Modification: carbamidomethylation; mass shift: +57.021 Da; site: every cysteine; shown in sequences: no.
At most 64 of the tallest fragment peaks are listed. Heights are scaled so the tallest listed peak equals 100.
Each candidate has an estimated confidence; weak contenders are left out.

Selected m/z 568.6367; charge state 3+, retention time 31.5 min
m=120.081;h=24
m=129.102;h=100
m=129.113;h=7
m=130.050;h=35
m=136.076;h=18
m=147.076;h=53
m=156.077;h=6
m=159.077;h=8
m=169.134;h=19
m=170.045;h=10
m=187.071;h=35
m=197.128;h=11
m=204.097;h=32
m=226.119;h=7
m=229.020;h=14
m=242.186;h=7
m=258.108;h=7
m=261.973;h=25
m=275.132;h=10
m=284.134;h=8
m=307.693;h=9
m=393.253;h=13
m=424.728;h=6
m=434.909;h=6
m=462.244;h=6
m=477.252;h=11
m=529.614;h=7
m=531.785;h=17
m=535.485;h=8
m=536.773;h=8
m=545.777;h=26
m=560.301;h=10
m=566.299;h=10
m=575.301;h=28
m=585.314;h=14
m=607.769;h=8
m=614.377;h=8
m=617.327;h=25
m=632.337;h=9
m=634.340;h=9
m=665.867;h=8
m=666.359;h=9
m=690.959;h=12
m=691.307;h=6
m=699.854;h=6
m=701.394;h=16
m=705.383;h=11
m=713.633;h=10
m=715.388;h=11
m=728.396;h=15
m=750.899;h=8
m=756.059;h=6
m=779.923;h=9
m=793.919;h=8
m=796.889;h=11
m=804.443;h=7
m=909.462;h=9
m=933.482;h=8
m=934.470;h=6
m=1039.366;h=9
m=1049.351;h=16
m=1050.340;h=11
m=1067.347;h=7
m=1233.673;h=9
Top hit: KIESEKGKDAFPVAGQ
Reliability: probable, 90%
Molecular formula: C75H122N20O25
Monoisotopic mass: 1702.8890 Da
Precursor error: -0.4 ppm
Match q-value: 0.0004
Organism: Homo sapiens
Order not fixed by the main ion series: K1-I2, E3-K6, G7-F11, P12-V13
Ion assignments:
* 147.076 = y1
* 187.071 = y2-NH3
* 130.050 = y1-NH3
* 204.097 = y2
* 617.327 = b11^2
* 120.081 = imm(F)
* 715.388 = b6
* 275.132 = y3
* 750.899 = b14^2
* 242.186 = b2
* 258.108 = y3-NH3

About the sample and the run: Sample organism: Homo sapiens. Sample conditions: material: frontal cortex; clinical group: Alzheimer's disease. enzyme=Lys-N. The mass spectrometer used was Orbitrap Eclipse, with HCD as the fragmentation method.